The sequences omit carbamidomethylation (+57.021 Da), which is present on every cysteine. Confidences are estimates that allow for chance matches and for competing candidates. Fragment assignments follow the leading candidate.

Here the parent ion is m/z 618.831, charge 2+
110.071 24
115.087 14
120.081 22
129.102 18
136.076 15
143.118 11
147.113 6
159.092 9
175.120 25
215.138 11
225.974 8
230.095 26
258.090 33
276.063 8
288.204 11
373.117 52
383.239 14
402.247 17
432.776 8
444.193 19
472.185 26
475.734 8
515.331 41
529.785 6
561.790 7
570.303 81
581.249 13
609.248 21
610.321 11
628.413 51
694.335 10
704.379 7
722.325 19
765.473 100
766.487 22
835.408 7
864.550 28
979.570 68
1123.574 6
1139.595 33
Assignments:
| m/z | ion |
|---|---|
| 110.071 | imm(H) |
| 175.120 | y1 |
| 230.095 | a2 |
| 258.090 | b2 |
| 276.063 | internal-CD |
| 288.204 | y2 |
| 373.117 | b3 |
| 383.239 | y6++ |
| 402.247 | y3 |
| 432.776 | y7++ |
| 444.193 | a4 |
| 472.185 | b4 |
| 515.331 | y4 |
| 561.790 | y9-NH3++ |
| 570.303 | y9++ |
| 581.249 | a5 |
| 609.248 | b5 |
| 610.321 | parent-NH3++ |
| 628.413 | y5 |
| 694.335 | a6 |
| 722.325 | b6 |
| 765.473 | y6 |
| 835.408 | b7 |
| 864.550 | y7 |
| 979.570 | y8 |
| 1139.595 | y9 |
Proposed peptide: PCDVHLLNLR - 0.99
Monoisotopic mass: 1235.6445 Da; Backbone bonds with an ion: 9 of 9; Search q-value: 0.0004; Measured neutral mass: 1235.647 Da; Cleavage: one end was not made by the enzyme; Stretches of unproven order: none

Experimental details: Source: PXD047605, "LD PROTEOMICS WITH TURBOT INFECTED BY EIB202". Taxonomy: Scophthalmus maximus. Conditions of this sample: material: liver lipid droplets; time: 48 hours post-injection; treatment: PBS injection (control). Protease for the digest: trypsin. The measurements used Q Exactive HF as the mass spectrometer and HCD for fragmentation.